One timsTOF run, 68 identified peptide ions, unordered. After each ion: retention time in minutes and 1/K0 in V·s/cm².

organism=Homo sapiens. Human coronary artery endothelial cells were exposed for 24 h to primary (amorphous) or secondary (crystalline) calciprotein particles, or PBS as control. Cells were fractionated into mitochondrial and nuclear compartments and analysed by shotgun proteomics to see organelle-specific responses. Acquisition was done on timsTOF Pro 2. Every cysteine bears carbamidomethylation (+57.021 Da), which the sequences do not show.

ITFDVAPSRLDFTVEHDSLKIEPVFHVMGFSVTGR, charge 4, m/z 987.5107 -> 1/K0 1.096, RT 49.4 min
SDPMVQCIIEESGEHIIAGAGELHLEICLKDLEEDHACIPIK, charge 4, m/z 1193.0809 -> 1/K0 1.288, RT 51.2 min
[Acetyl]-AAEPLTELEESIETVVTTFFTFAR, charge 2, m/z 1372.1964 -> 1/K0 1.501, RT 55.1 min
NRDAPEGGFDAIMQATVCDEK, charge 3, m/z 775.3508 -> 1/K0 0.858, RT 34.8 min
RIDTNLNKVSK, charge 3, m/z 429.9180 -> 1/K0 0.756, RT 8.6 min
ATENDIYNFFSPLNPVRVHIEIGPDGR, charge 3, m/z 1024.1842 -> 1/K0 1.108, RT 49.0 min
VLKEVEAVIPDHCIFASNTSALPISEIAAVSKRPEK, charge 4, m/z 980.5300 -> 1/K0 1.109, RT 43.6 min
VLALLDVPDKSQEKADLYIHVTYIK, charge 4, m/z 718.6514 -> 1/K0 0.952, RT 41.1 min
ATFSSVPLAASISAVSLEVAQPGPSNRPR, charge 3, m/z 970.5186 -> 1/K0 1.188, RT 46.4 min
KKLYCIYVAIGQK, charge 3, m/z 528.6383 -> 1/K0 0.791, RT 21.4 min
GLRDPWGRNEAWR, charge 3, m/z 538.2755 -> 1/K0 0.807, RT 19.2 min
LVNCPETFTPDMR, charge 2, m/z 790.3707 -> 1/K0 1.010, RT 26.8 min
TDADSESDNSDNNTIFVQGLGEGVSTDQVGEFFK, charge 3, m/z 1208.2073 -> 1/K0 1.098, RT 49.4 min
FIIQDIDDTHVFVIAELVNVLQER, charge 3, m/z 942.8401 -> 1/K0 1.031, RT 54.0 min
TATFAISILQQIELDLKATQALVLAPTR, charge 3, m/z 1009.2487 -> 1/K0 1.267, RT 54.5 min
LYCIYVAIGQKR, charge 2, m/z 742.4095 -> 1/K0 1.050, RT 27.9 min
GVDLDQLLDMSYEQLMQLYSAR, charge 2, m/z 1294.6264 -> 1/K0 1.344, RT 54.4 min
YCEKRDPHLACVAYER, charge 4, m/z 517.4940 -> 1/K0 0.805, RT 11.4 min
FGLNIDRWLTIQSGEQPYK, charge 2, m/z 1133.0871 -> 1/K0 1.260, RT 45.2 min
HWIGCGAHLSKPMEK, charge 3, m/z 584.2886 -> 1/K0 0.881, RT 12.5 min
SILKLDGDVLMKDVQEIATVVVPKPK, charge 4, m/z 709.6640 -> 1/K0 0.959, RT 51.7 min
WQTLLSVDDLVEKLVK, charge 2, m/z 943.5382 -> 1/K0 1.229, RT 51.4 min
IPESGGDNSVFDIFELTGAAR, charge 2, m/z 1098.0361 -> 1/K0 1.244, RT 51.1 min
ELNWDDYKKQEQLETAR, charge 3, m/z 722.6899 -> 1/K0 0.940, RT 21.7 min
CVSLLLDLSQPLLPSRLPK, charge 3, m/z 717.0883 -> 1/K0 0.966, RT 49.6 min
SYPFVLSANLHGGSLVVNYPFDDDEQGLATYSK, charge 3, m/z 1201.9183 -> 1/K0 1.146, RT 48.9 min
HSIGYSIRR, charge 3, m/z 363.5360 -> 1/K0 0.709, RT 8.3 min
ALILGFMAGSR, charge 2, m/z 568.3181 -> 1/K0 0.891, RT 40.5 min
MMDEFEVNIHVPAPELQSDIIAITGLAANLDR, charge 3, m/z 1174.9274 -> 1/K0 1.168, RT 53.4 min
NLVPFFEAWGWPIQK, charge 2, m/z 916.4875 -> 1/K0 1.104, RT 52.7 min
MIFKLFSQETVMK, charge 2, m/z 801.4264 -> 1/K0 1.083, RT 38.4 min
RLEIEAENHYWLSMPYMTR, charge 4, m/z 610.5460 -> 1/K0 0.896, RT 40.0 min
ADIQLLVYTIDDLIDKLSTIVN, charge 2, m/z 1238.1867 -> 1/K0 1.355, RT 54.7 min
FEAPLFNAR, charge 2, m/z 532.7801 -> 1/K0 0.869, RT 30.2 min
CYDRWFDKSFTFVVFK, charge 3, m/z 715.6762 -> 1/K0 0.891, RT 44.7 min
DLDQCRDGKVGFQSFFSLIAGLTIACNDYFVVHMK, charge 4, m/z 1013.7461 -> 1/K0 1.189, RT 53.7 min
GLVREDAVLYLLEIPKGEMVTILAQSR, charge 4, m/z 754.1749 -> 1/K0 1.017, RT 52.1 min
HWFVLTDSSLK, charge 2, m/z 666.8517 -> 1/K0 0.949, RT 32.5 min
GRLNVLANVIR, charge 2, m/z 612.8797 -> 1/K0 0.961, RT 27.2 min
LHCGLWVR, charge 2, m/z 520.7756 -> 1/K0 0.853, RT 16.3 min
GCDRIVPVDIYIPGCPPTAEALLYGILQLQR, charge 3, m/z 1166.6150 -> 1/K0 1.133, RT 53.5 min
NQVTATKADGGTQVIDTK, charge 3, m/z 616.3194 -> 1/K0 0.835, RT 11.7 min
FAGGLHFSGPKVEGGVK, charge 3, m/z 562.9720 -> 1/K0 0.882, RT 21.5 min
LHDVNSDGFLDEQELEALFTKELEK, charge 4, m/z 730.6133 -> 1/K0 0.927, RT 49.5 min
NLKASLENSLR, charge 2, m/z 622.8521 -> 1/K0 0.940, RT 16.9 min
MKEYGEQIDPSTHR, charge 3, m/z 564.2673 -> 1/K0 0.824, RT 10.6 min
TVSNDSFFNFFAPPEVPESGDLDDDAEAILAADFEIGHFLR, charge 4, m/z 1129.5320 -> 1/K0 1.212, RT 54.4 min
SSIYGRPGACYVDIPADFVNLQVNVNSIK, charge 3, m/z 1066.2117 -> 1/K0 1.108, RT 47.9 min
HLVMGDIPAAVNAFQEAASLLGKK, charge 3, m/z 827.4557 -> 1/K0 1.083, RT 50.9 min
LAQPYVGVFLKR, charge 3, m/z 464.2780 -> 1/K0 0.794, RT 30.8 min
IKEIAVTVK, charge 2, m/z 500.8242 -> 1/K0 0.837, RT 13.5 min
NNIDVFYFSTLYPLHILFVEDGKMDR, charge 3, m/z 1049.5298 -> 1/K0 1.119, RT 52.7 min
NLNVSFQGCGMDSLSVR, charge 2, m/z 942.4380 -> 1/K0 1.101, RT 36.6 min
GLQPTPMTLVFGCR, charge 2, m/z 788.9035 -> 1/K0 1.063, RT 43.8 min
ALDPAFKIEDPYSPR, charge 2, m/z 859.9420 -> 1/K0 1.108, RT 32.4 min
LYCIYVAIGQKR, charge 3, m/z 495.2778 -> 1/K0 0.821, RT 27.8 min
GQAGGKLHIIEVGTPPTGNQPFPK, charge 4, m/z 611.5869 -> 1/K0 0.921, RT 28.4 min
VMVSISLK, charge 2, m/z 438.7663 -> 1/K0 0.787, RT 26.9 min
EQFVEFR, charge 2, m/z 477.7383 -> 1/K0 0.831, RT 21.7 min
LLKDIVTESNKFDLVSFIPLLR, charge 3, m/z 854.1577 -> 1/K0 0.986, RT 51.6 min
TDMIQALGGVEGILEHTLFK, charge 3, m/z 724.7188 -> 1/K0 0.979, RT 53.5 min
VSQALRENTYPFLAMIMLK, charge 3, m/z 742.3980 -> 1/K0 0.924, RT 49.9 min
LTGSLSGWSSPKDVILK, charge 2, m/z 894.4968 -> 1/K0 1.131, RT 33.6 min
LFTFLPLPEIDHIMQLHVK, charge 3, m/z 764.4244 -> 1/K0 0.936, RT 51.6 min
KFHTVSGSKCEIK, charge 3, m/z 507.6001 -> 1/K0 0.825, RT 7.3 min
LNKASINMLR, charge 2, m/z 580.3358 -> 1/K0 0.920, RT 15.5 min
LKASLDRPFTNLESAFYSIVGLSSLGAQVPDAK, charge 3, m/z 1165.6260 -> 1/K0 1.125, RT 52.2 min
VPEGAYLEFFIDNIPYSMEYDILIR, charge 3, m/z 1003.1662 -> 1/K0 1.047, RT 54.5 min